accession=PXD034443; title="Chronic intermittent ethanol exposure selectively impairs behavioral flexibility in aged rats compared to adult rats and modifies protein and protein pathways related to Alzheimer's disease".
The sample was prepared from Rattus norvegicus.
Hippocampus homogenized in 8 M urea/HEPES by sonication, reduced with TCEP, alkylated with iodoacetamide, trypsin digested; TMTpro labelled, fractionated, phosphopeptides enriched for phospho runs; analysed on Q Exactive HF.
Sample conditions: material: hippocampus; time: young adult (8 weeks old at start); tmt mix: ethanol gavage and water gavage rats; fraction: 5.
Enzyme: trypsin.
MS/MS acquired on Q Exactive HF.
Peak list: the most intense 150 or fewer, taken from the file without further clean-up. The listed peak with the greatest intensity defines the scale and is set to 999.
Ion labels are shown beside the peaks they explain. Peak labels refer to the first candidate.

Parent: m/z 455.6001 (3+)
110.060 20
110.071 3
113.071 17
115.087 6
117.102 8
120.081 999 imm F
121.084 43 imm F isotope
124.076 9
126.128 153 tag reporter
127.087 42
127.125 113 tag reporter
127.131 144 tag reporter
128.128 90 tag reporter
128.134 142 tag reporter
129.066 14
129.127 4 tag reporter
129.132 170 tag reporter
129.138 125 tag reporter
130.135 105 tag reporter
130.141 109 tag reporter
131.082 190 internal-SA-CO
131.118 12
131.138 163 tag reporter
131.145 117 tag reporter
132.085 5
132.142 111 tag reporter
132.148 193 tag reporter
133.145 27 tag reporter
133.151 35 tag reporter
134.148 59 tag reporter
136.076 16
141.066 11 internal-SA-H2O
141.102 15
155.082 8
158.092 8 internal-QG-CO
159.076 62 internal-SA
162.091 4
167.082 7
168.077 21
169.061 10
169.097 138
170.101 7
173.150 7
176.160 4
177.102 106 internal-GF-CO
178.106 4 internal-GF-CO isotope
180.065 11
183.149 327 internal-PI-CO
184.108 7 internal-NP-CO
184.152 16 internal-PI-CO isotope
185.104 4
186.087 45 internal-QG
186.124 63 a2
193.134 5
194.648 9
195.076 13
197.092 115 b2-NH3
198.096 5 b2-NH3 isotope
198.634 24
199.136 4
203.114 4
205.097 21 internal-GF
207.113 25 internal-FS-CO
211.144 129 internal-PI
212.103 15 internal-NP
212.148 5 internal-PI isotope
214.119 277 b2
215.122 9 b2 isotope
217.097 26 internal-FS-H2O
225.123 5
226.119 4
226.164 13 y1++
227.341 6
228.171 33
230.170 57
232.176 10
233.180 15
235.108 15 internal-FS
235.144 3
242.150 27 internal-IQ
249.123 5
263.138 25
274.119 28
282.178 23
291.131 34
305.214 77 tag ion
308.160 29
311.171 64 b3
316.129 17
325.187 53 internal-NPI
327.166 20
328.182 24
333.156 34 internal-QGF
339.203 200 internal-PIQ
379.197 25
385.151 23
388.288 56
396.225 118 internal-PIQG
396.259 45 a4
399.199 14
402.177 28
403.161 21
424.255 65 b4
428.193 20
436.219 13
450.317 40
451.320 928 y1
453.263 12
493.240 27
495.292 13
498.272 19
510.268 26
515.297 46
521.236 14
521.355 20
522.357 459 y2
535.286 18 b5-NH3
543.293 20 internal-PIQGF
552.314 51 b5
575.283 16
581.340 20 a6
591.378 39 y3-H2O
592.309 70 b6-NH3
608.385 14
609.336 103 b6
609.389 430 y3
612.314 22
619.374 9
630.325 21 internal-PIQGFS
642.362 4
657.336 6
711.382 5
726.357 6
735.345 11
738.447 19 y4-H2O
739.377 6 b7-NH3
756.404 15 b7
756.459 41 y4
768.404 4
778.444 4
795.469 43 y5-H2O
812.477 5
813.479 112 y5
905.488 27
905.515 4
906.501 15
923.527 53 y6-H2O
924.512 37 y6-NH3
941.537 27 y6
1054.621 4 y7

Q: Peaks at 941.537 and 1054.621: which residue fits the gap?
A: The observed gap, 113.084, agrees with the residue mass of leucine or isoleucine (L/I), 113.084.

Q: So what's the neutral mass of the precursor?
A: Mass (neutral) 1363.778 Da, computed as (m/z − 1.00728) × 3.

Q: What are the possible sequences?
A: {"VNPIQGFSAK[TMTpro]": "99%"}

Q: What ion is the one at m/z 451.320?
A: mz=451.320; ion=y1; description=the last residue (K), charge 1+